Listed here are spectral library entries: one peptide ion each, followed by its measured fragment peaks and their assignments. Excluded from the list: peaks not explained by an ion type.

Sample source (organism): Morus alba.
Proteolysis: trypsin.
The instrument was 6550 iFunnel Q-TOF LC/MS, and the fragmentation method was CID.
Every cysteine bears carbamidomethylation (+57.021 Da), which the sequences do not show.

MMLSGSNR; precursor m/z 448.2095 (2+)
86.096 19 imm(L/I)
104.052 27 imm(M)
235.095 23 a2
263.088 77 b2
272.136 8 y2-NH3
433.214 26 y4
520.247 64 y5
633.330 100 y6
764.376 13 y7
Confidence in the match: 98%

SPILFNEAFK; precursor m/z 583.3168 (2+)
86.096 100 imm(L/I)
147.113 15 y1
157.096 18 a2
294.179 13 y2
298.174 25 b3
608.307 19 y5
868.451 36 y7
981.537 26 y8
Confidence in the match: 98%

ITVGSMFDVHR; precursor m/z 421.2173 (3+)
72.080 17 imm(V)
86.096 100 imm(L/I)
104.052 8 imm(M)
120.080 16 imm(F)
129.114 10 imm(R)
175.116 30 y1
187.145 37 a2
201.123 21 int. TV
215.137 29 b2
294.166 7 y2-H2O
437.208 8 y7-H2O^2
474.722 54 y8^2
524.250 22 y9^2
526.270 26 y4
574.779 41 y10^2
948.431 16 y8
Confidence in the match: 99%

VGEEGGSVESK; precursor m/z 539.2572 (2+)
72.080 100 imm(V)
147.112 6 y1
229.118 16 int. VE
234.145 29 y2
258.147 12 a3
286.139 27 b3
303.653 15 y6^2
345.179 4 y3-H2O
363.187 11 y3
415.185 10 b4
452.212 6 y9-H2O^2
461.212 8 y9^2
530.246 25 p-H2O^2
606.308 14 y6
663.340 31 y7
792.367 33 y8
844.357 14 b9
921.406 6 y9
978.438 16 y10
Confidence in the match: 99%

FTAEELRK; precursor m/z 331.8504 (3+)
86.095 64 imm(L/I)
120.080 100 imm(F)
121.082 7 imm(F) M+1
147.110 16 y1
173.091 12 int. TA
201.085 8 int. AE
208.653 4 y3^2
221.128 31 a2
273.170 4 y4^2
325.844 21 p-H2O^3
328.693 17 y5-H2O^2
373.212 35 y6^2
416.295 6 y3
423.736 92 y7^2
545.344 7 y4
656.365 6 y5-H2O
674.388 13 y5
Confidence in the match: 99%